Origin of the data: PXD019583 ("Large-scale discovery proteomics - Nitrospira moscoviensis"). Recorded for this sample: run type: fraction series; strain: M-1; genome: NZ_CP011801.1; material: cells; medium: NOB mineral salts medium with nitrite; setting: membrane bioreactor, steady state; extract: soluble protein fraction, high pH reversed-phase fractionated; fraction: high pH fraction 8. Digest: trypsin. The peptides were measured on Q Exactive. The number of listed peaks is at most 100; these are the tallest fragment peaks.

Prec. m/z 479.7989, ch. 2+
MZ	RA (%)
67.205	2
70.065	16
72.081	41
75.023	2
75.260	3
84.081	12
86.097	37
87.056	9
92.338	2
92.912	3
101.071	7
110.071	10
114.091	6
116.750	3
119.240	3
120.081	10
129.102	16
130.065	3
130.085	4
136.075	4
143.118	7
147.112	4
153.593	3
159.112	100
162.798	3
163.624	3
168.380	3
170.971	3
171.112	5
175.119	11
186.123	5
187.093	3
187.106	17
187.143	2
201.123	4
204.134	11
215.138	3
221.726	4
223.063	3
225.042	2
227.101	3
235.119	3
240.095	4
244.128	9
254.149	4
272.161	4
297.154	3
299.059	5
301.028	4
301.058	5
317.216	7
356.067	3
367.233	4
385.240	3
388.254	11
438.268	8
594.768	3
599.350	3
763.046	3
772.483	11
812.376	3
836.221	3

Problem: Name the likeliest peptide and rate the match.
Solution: SVGLTIALGK
Posterior probability: 99%
Next best: none found

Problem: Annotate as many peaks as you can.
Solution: 72.08 = imm. V, 84.08 = imm. K-17, 86.10 = imm. L/I, 129.10 = y1-18, 130.09 = y1-17, 143.12 = int GL-28, 147.11 = y1, 159.11 = a2, 171.11 = int GL, 186.12 = y2-18, 187.11 = b2, 187.14 = int LT-28, 204.13 = y2, 215.14 = int LT, 244.13 = b3, 254.15 = int GLT-18, 272.16 = int GLT, 317.22 = y3, 385.24 = int GLTI, 388.25 = y4, 772.48 = y8

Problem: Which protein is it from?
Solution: 4-diphosphocytidyl-2-C-methyl-D-erythritol kinase (ispE, A0A0K2G7X7), residues 91 to 100.

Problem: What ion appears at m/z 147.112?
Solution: The peak at m/z 147.112 is the ion y1, which here means the last residue (K), charge 1+.

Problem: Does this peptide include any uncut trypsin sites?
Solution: No.